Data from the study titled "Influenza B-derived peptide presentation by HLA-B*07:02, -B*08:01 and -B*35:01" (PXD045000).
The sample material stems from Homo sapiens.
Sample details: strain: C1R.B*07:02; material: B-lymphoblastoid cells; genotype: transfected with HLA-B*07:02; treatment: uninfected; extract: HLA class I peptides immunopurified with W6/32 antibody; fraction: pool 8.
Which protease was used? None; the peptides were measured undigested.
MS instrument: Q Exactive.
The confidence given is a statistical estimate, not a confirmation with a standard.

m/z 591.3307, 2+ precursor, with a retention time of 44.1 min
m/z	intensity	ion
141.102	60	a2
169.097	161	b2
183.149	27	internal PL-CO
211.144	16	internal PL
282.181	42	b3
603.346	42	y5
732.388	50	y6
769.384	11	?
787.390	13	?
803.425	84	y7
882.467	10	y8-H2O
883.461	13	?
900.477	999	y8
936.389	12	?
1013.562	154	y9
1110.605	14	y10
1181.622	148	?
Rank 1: APLPAEVRESL, 99%
Modified residues: none
Formula: C52H88N14O17
Share of listed intensity explained: 89%
Source protein: Disco-interacting protein 2 homolog A (DIP2A, Q14689)
Taxon: Homo sapiens
Order taken from the database: V7-L11